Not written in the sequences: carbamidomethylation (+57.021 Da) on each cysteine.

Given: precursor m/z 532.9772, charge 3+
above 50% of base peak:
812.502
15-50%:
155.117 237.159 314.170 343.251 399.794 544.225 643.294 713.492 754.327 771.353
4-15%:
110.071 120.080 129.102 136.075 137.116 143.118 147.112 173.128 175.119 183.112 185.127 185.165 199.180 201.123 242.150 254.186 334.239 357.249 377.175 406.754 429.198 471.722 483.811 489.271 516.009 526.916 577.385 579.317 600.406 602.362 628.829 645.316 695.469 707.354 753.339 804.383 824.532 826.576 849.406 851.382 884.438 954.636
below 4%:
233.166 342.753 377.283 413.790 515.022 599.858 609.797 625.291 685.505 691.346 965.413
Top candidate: K[Label:13C(6)15N(2)]LK[Label:13C(6)15N(2)]DVLLQVDDER[Label:13C(6)15N(4)]
Certainty: 99%
Chemical formula: C50[13C]18H119N11[15N]8O23 | Mass error: +0.3 ppm | Share of listed intensity explained: 40% | Cleavages seen: 8 of 12 | Taxon: Homo sapiens | Neutral mass: 1595.910 Da
Fragment assignments: y1 (185.13); int. LQ (242.15); y2 (314.17); b6²⁺ (357.25); y6-H2O²⁺ (377.18); b7²⁺ (413.79); y3 (429.20); y4 (544.23); b5 (600.41); y5 (643.29); b6 (713.49); y6-H2O (753.34); y6-NH3 (754.33); y6 (771.35); b7 (826.58); y7 (884.44); b8 (954.64)

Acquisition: The origin of the sample is Homo sapiens. Sample conditions: strain: PC-3; material: cells; extract: streptavidin pull-down of APEX-biotinylated proteins; silac mix: light empty-vector APEX control and heavy APEX-G3BP1. Protease for the digest: trypsin. Instrument: Orbitrap Fusion Lumos (fragmentation by HCD).